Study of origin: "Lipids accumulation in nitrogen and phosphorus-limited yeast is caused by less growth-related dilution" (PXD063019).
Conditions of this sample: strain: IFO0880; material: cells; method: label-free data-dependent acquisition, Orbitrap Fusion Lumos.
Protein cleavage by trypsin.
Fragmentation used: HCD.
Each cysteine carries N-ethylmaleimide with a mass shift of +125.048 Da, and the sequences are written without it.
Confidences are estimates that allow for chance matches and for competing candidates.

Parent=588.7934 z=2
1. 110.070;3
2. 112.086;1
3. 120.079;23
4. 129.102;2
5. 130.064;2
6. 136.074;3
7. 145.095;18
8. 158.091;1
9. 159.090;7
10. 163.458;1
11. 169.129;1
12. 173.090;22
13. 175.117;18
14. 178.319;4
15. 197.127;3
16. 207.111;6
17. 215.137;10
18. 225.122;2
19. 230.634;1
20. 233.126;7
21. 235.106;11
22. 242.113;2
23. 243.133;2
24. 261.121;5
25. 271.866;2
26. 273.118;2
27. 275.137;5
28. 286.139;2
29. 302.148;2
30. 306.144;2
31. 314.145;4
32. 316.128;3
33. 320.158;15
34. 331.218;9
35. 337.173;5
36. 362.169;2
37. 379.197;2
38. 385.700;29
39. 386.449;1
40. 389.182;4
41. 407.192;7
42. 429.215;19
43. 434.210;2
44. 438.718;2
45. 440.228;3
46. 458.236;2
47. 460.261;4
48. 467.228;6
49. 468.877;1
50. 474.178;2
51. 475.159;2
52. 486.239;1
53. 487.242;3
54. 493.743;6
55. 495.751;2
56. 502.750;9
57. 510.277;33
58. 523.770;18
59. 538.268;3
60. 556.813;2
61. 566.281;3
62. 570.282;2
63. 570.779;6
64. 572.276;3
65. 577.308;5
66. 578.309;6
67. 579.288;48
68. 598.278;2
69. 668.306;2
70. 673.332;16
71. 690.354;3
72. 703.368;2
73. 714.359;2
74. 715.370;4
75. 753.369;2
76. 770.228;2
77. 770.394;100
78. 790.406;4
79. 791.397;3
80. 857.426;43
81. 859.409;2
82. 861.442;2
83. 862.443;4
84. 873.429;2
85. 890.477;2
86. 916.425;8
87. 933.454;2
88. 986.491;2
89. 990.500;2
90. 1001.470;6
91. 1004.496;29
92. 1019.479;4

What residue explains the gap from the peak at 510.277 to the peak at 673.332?
Here the gap is 163.055, a match for tyrosine (Y) with its residue mass of 163.063.

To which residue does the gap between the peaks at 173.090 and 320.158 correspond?
With a residue mass of 147.068, phenylalanine (F) matches the gap of 147.068.

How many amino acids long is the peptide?
The peptide has 10 residues.

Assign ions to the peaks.
175.117 -> y1 +R | 510.277 -> y4 +PTH | 673.332 -> y5 +Y | 337.173 -> y5++ | 770.394 -> y6 +P | 385.700 -> y6++ | 857.426 -> y7 +S | 429.215 -> y7++ | 1004.496 -> y8 +F | 502.750 -> y8++ | 538.268 -> y9++ +A | 173.090 -> b2 +TA | 320.158 -> b3 +F | 407.192 -> b4 +S | 158.091 -> y1-NH3 | 753.369 -> y6-NH3 | 986.491 -> y8-H2O | 493.743 -> y8-H2O++ | 302.148 -> b3-H2O | 389.182 -> b4-H2O | 486.239 -> b5-H2O | 145.095 -> a2 | 379.197 -> a4 | 207.111 -> int(FS-CO) | 233.126 -> int(PY-CO) | 235.106 -> int(FS) | 261.121 -> int(PY) | 306.144 -> int(AFS) | 362.169 -> int(YPT) | 110.070 -> Imm-H | 112.086 -> Imm-R-NH3 | 120.079 -> Imm-F | 136.074 -> Imm-Y

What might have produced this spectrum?
TAFSPYPTHR
Match confidence: near certain, 99%

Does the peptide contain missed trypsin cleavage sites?
Zero missed sites.

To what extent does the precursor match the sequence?
From the calculated m/z, 588.7935, an error of -0.1 ppm follows.

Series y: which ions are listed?
y1, y4, y5, y6, y7, y8 and y9.

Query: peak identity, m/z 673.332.
The signal at m/z 673.332 corresponds to y5, namely the last 5 residues (YPTHR), charge 1+.